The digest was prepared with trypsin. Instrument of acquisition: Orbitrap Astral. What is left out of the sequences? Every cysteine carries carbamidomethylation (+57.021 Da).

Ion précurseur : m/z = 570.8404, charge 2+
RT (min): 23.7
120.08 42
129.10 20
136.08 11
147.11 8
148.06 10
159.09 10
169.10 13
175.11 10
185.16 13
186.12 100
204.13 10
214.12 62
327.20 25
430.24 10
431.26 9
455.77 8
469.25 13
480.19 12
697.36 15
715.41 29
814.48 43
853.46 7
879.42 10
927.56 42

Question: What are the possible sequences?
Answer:
1) NVIVNGINIGK | 0.99

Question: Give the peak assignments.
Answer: [(147.11, "y1"), (204.13, "y2"), (431.26, "y4"), (715.41, "y7"), (814.48, "y8"), (927.56, "y9"), (214.12, "b2"), (327.20, "b3"), (129.10, "y1-H2O"), (455.77, "y9-NH3++"), (186.12, "a2")]

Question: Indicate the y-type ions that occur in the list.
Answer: y1, y2, y4, y7, y8 and y9.